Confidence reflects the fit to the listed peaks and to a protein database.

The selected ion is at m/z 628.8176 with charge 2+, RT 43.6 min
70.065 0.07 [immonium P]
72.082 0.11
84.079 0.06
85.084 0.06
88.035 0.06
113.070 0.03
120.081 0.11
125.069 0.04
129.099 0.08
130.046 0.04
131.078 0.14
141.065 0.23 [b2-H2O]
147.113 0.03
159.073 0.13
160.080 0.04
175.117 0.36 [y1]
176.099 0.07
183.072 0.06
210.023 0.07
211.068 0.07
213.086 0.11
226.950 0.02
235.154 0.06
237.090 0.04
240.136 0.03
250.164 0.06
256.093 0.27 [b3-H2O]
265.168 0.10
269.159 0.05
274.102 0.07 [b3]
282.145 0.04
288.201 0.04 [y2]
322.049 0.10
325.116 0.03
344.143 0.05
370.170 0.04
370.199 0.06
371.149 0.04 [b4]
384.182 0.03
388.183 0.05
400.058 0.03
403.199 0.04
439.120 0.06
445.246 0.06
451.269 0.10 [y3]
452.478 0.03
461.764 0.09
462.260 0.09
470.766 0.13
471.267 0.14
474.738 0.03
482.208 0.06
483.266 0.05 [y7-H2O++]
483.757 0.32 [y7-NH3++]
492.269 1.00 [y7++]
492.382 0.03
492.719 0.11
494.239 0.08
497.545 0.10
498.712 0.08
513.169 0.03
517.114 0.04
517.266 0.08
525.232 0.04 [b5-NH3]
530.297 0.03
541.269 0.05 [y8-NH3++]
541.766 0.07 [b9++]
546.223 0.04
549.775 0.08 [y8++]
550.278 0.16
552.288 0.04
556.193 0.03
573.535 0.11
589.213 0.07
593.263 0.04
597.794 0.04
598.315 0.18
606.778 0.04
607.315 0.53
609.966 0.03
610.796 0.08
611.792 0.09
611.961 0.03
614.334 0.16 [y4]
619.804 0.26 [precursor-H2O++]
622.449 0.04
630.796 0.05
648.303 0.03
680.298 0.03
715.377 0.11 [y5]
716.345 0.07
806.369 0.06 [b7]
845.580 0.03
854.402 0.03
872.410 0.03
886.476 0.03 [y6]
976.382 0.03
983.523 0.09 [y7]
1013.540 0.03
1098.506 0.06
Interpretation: GTDPK[+43.0058]TYYIR - 90%
Mods: carbamylation on K5 | Calculated monoisotopic mass: 1255.6197 Da | Precursor mass error: +0.8 ppm | Explained intensity: 40% | Bond coverage: 8 of 9 | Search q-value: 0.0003 | From protein: 4Fe-4S dicluster domain-containing protein (hmoA, I3R6N9) | Position in protein: 200-209 | Species: Haloferax mediterranei | Observed mass: 1255.621 Da | Order not shown by the fragments: G1-T2

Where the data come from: This one is from Haloferax mediterranei ATCC 33500. Conditions of this sample: strain: R-4 (ATCC 33500); material: membrane fraction (detergent micelles); genotype: wild type; treatment: anaerobic with 50 mM nitrate (denitrifying); time: 6 days anaerobic incubation; medium: 20% salt water with 0.5% yeast extract; extract: Triton X-100 solubilised membrane proteins; method: reversed-phase peptide LC, positive ESI QTOF, Auto MS/MS. For digestion, trypsin was used. The data were collected using CID fragmentation.